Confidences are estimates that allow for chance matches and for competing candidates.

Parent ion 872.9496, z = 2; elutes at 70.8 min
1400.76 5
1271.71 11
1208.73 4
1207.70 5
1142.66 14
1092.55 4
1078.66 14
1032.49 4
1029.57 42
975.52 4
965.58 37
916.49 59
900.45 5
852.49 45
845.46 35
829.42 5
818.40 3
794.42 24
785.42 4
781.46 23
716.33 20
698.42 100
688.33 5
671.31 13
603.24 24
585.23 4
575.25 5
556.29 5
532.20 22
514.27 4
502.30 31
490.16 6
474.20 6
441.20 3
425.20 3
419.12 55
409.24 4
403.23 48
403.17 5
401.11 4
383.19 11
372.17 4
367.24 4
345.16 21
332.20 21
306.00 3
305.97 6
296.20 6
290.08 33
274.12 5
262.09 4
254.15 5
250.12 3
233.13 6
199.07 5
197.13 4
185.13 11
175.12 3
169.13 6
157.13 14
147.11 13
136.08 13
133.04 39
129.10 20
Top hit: ALC[Carbamidomethyl]EELLAM[Oxidation]PVVAGQK
Confidence: very high
Mods: carbamidomethylation on C3 and oxidation on M9; Error: -3.0 ppm; Intensity explained: 82%; Bonds covered: 12 of 15; Protein match: Proline--tRNA ligase 2 (proS2, Q18CD7); Organism: Clostridioides difficile; Residues whose order the peaks leave open: A1-L2, P10-V11, G14-Q15
Assignments: 147.11 -> y1; 332.20 -> y3; 403.23 -> y4; 502.30 -> y5; 698.42 -> y7; 845.46 -> y8; 916.49 -> y9; 1029.57 -> y10; 1142.66 -> y11; 1271.71 -> y12; 1400.76 -> y13; 185.13 -> b2; 345.16 -> b3; 474.20 -> b4; 603.24 -> b5; 716.33 -> b6; 829.42 -> b7; 900.45 -> b8; 129.10 -> y1-H2O; 781.46 -> y8-CH4SO; 852.49 -> y9-CH4SO; 965.58 -> y10-CH4SO; 1078.66 -> y11-CH4SO; 585.23 -> b5-H2O; 157.13 -> a2; 575.25 -> a5; 688.33 -> a6; 169.13 -> internal PV-CO; 197.13 -> internal PV; 262.09 -> internal C[Carbamidomethyl]E-CO; 274.12 -> internal LC[Carbamidomethyl]; 290.08 -> internal C[Carbamidomethyl]E; 296.20 -> internal PVV; 367.24 -> internal PVVA; 401.11 -> internal C[Carbamidomethyl]EE-H2O; 419.12 -> internal C[Carbamidomethyl]EE; 133.04 -> immonium C(cam)

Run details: The sample was sourced from Clostridioides difficile 630. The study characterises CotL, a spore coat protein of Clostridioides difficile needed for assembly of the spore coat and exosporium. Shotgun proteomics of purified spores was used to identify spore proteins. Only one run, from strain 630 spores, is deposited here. Recorded for this sample: strain: 630; material: spores; extract: total spore proteins, urea 8 M. Proteolysis: trypsin. Fragmentation was carried out by HCD, with Q Exactive HF as the instrument.